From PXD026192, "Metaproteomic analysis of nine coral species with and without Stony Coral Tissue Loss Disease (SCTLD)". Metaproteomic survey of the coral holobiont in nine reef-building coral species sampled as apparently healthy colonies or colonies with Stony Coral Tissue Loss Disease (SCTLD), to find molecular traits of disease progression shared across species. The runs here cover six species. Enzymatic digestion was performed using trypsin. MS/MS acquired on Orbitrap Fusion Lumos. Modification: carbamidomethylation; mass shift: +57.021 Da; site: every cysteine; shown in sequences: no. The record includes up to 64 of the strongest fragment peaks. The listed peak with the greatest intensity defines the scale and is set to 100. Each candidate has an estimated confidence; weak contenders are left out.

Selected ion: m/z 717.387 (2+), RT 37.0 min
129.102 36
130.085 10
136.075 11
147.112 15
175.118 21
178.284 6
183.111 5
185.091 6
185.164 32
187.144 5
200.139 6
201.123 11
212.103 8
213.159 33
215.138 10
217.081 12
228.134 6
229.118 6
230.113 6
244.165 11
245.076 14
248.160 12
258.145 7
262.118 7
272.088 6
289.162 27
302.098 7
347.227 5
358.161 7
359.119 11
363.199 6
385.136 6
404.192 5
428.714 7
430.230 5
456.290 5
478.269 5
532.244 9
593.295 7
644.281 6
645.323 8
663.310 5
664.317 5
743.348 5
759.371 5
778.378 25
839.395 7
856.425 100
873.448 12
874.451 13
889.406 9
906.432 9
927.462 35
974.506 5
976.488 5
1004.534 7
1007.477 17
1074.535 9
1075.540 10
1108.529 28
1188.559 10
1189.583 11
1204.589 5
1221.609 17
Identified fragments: 147.112 [y1]; 248.160 [y2]; 347.227 [y3]; 478.269 [y4]; 593.295 [y5]; 778.378 [y7]; 906.432 [y8]; 1007.477 [y9]; 1108.529 [y10]; 1221.609 [y11]; 213.159 [b2]; 129.102 [y1-H2O]; 130.085 [y1-NH3]; 889.406 [y8-NH3]; 1204.589 [y11-NH3]; 185.164 [a2]
Sequence: VLLTTQGQDMVTK (very high, 99%)
Monoisotopic mass: 1432.7596 Da
Share of listed intensity explained: 34%
Backbone bonds with an ion: 10 of 12
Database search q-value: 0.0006
Residues the ladder does not order: V1-L2, G7-Q8